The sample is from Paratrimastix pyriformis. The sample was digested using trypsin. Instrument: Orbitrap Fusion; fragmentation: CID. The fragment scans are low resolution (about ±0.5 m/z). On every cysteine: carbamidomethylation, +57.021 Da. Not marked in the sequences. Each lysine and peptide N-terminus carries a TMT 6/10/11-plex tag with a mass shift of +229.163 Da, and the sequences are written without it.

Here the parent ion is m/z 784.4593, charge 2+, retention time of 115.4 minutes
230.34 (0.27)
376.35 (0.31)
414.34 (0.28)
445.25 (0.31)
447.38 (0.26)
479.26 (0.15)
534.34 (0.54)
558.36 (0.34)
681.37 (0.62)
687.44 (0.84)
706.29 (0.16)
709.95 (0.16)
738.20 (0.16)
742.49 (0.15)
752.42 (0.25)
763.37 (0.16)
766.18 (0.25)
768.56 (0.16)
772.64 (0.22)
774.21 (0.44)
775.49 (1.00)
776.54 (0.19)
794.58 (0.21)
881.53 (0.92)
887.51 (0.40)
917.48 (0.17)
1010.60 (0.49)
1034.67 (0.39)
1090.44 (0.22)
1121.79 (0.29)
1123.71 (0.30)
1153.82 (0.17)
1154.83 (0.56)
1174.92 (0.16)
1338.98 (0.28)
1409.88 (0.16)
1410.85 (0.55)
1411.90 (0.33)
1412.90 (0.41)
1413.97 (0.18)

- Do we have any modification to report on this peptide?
  No, none to report.

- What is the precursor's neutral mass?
  Multiplying (m/z − 1.00728) by 2 gives a neutral mass of 1566.904 Da.

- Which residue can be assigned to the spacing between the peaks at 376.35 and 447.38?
  Observed difference: 71.03. Matching residue: alanine (A). Residue mass: 71.04.

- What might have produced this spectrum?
  * SQLESLFSAK, probability 0.99

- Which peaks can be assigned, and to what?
  376.35 y1
445.25 b2
447.38 y2
534.34 y3
558.36 b3
681.37 y4
687.44 b4
775.49 precursor-H2O^2
794.58 y5
881.53 y6
887.51 b6
1010.60 y7
1034.67 b7
1123.71 y8

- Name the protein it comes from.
  RNA helicase (PAPYR_7785, A0ABQ8UFG0), residues 1266 to 1275.